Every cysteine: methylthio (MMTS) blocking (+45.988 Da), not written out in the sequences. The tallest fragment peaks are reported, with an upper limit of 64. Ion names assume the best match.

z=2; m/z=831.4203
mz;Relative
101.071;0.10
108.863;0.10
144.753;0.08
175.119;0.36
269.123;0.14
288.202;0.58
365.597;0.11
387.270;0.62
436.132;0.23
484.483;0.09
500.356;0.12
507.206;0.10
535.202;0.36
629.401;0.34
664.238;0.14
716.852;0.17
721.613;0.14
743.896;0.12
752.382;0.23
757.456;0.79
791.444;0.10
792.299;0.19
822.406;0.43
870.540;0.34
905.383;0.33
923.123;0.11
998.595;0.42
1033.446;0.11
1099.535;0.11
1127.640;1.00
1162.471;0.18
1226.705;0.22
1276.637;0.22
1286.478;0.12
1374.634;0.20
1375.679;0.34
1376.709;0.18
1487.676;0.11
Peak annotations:
* 101.071 = Imm-Q
* 175.119 = y1
* 269.123 = b3-H2O
* 288.202 = y2
* 387.270 = y3
* 436.132 = b4
* 500.356 = y4
* 507.206 = a5
* 535.202 = b5
* 629.401 = y5
* 664.238 = b6
* 752.382 = y12++
* 757.456 = y6
* 792.299 = b7
* 822.406 = precursor-H2O++
* 870.540 = y7
* 905.383 = b8
* 998.595 = y8
* 1033.446 = b9
* 1127.640 = y9
* 1162.471 = b10
* 1226.705 = y10
* 1374.634 = b12
Suggested sequence: GTQCVEQIQELVLR
ID confidence: 99%
Calculated monoisotopic mass: 1660.8277 Da | Precursor error: -1.0 ppm | Explained intensity: 78% | Organism: Homo sapiens | Neutral mass: 1660.826 Da | Stretches of unproven order: G1-T2, Q3-C4

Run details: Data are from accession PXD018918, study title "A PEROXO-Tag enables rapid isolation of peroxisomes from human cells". The sample originates from Homo sapiens. The study introduces a peroxisome-targeted 3XHA epitope tag (PEROXO-Tag) and an anti-HA immunoprecipitation workflow for rapid isolation of peroxisomes from HEK293T cells, characterised by proteomics. Sample details: strain: HEK293T; material: whole-cell lysate; extract: none (whole-cell digest); pool: Control-PEROXO and HA-PEROXO cells combined, high pH fractionated. Proteins were proteolysed with trypsin. Instrument used: Q Exactive HF-X.